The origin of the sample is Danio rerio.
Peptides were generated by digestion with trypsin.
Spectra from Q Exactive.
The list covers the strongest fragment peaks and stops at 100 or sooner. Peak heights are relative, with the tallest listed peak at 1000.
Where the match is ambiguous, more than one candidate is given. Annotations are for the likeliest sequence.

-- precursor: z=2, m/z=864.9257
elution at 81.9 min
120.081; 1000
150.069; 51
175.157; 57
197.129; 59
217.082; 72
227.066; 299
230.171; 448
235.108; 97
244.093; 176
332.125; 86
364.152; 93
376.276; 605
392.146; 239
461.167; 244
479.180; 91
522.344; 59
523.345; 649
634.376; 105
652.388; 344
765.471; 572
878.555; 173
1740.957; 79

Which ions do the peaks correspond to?
376.276 y1 +K(tmt), 523.345 y2 +F, 652.388 y3 +E, 765.471 y4 +L, 878.555 y5 +I, 392.146 b3 +(ac)-SDF, 479.180 b4 +S, 634.376 y3-H2O, 227.066 b2-H2O, 461.167 b4-H2O, 217.082 a2, 364.152 a3, 235.108 FS internal, 244.093 DQ internal, 120.081 immonium F, 230.171 whole tag

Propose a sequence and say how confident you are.
(ac)-SDFSEDQILEFK(tmt) [confident, 99%]

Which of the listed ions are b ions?
b3 and b4.